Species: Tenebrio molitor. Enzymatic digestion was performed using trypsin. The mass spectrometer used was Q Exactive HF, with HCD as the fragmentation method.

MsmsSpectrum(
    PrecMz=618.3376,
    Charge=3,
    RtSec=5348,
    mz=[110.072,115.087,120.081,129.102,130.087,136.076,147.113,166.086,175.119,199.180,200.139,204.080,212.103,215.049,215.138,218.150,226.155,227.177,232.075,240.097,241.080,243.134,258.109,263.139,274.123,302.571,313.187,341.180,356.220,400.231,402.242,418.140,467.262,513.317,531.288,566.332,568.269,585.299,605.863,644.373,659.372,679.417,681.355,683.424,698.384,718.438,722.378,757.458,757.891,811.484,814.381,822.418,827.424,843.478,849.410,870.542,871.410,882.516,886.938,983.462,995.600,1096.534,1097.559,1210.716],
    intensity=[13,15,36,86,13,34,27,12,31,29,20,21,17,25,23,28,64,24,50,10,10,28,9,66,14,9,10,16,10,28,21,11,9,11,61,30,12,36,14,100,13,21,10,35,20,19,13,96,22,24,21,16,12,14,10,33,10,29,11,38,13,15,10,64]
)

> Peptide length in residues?
A total of 17 residues.

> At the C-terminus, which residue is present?
The residue is arginine (R).

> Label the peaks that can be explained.
y1 = 175.119; a2 = 204.080; b2 = 232.075; internal-DPK = 341.180; internal-LLE = 356.220; y3 = 402.242; b4 = 418.140; internal-PKPGS = 467.262; y4 = 531.288; internal-PKPGSV = 566.332; y11++ = 605.863; y5 = 644.373; y13++ = 718.438; y6 = 757.458; y7 = 870.542; b10 = 983.462; y11 = 1210.716

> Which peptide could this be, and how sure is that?
AC(+57.02)ADPKPGSVILLENLR - firm
Probable second peptide in the scan: KAQQELEEAEERADLAEQAIAK [z=4] - y1 = 147.113; b2 = 200.139; y2 = 218.150; b5 = 585.299; y6 = 659.372; b6 = 698.384; b7 = 827.424